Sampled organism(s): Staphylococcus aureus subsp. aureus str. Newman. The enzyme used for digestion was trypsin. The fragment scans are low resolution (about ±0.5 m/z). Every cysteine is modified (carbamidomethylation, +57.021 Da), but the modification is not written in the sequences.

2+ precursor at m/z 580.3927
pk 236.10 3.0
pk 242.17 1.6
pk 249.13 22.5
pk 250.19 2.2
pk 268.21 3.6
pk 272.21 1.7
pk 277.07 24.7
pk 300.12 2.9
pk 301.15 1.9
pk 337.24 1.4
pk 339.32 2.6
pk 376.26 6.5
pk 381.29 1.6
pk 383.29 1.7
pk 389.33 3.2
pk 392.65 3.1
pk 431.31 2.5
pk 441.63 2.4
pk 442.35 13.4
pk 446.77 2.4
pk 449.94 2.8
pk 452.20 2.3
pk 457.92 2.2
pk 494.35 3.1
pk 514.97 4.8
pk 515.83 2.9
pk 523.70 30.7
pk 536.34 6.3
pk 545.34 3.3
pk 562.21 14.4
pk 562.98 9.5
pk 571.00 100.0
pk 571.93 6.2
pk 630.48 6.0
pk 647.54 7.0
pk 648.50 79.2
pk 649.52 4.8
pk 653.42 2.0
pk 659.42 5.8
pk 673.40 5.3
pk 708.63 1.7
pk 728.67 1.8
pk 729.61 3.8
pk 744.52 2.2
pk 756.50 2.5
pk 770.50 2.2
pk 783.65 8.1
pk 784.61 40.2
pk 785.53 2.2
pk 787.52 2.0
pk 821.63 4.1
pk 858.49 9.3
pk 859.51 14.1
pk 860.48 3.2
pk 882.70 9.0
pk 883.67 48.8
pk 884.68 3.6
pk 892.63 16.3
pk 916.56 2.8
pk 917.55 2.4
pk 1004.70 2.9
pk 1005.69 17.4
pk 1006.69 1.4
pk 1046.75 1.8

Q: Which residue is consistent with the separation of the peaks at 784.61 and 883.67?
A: Gap: 99.06 | Match: valine (V) | Residue mass: 99.07

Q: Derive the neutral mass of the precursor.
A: Taking the proton mass 1.00728 off the m/z and then multiplying by 2 gives 1158.771 Da.

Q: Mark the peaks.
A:
* 268.21 = y2
* 339.32 = y3
* 648.50 = y6
* 784.61 = y7
* 883.67 = y8
* 442.35 = y8(2+)
* 523.70 = y9(2+)
* 277.07 = b2
* 376.26 = b3
* 821.63 = b7
* 892.63 = b8
* 1005.69 = b9
* 630.48 = y6-18
* 494.35 = b4-18
* 249.13 = a2
* 571.00 = precursor-18(2+)
* 649.52 = y6 M+1
* 785.53 = y7 M+1
* 884.68 = y8 M+1
* 1006.69 = b9 M+1

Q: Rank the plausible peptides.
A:
  LYVK[+8.0142]PVLALK[+8.0142] - high

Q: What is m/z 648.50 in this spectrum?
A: What appears at m/z 648.50 is y6, namely the last 6 residues (PVLALK), charge 1+.

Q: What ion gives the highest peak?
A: m/z 571.00 corresponds to precursor-18(2+), i.e. the whole peptide after loss of water.

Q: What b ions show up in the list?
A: b2, b3, b7, b8 and b9.